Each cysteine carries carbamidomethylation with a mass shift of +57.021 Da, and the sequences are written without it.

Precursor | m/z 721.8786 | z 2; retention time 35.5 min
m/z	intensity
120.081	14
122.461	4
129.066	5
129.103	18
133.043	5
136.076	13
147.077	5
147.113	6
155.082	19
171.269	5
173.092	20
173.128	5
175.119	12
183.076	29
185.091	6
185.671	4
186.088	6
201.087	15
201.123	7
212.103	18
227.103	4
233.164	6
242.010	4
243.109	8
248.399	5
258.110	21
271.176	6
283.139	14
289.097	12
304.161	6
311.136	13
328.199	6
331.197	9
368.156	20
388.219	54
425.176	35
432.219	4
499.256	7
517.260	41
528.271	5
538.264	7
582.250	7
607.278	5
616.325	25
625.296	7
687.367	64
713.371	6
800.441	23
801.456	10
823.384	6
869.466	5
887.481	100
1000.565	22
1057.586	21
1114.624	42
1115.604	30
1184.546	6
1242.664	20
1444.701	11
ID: EAGAGGLSIAVEGPSK
Chance of being right: 0.99
Chemical formula: C61H103N17O23; Calculated mass: 1441.7413 Da; Error: +1.0 ppm; Bonds covered: 12 of 15; Precursor neutral mass: 1441.743 Da; Order not shown by the fragments: E1-A2, A4-G5, P14-S15
Assignments: 129.066 -> internal AG, 129.103 -> y1-H2O, 147.113 -> y1, 155.082 -> internal GP, 173.092 -> a2, 173.128 -> internal LS-CO, 183.076 -> b2-H2O, 185.091 -> internal PS, 186.088 -> internal GAG, 201.087 -> b2, 201.123 -> internal LS, 243.109 -> internal GAGG, 258.110 -> b3, 311.136 -> b4-H2O, 331.197 -> y3, 368.156 -> b5-H2O, 388.219 -> y4, 425.176 -> b6-H2O, 499.256 -> y5-H2O, 517.260 -> y5, 538.264 -> b7-H2O, 616.325 -> y6, 625.296 -> b8-H2O, 687.367 -> y7, 713.371 -> precursor-NH3²⁺, 800.441 -> y8, 869.466 -> y9-H2O, 887.481 -> y9, 1000.565 -> y10, 1057.586 -> y11, 1242.664 -> y14

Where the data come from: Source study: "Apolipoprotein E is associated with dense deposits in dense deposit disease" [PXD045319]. Organism: Homo sapiens. For digestion, trypsin was used.